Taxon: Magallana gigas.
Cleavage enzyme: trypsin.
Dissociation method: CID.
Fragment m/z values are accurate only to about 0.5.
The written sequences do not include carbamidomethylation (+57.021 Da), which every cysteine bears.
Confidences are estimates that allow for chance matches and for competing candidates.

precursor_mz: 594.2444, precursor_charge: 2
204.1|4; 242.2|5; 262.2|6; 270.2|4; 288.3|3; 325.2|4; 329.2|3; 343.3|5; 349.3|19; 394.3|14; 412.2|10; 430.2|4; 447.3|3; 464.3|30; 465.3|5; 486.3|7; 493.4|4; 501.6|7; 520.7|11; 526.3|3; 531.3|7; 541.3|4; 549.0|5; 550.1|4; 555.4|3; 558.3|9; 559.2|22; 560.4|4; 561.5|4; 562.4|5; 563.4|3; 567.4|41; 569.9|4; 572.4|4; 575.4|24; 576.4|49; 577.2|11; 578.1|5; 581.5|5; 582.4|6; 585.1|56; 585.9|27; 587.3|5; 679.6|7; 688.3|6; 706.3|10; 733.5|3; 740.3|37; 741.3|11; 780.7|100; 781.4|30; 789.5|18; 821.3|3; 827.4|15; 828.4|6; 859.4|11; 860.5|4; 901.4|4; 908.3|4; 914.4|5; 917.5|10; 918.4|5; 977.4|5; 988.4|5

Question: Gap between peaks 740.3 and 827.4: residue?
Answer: The interval measures 87.1 and matches serine (S), residue mass 87.0.

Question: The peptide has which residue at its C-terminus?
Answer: Arginine, symbol R.

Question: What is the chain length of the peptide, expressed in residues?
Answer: 11 residues long.

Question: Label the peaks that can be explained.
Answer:
- y2, 262.2
- y3, 349.3
- y4, 464.3
- y6, 740.3
- y7, 827.4
- y8, 914.4
- y4-NH3, 447.3
- y5-H2O, 575.4
- b5-H2O, 430.2
- b7-H2O, 706.3
- b8-H2O, 821.3
- b9-H2O, 908.3
- parent-H2O++, 585.1
- y4 isotope, 465.3
- y6 isotope, 741.3
- y7 isotope, 828.4

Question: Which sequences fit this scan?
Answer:
1) EGSSSFEDSSR (confidence 99%)

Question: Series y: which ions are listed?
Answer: y2, y3, y4, y6, y7 and y8.

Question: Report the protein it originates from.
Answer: Proteasome activator complex subunit 4 (CGI_10028647, K1R5B4), residues 1437 to 1447.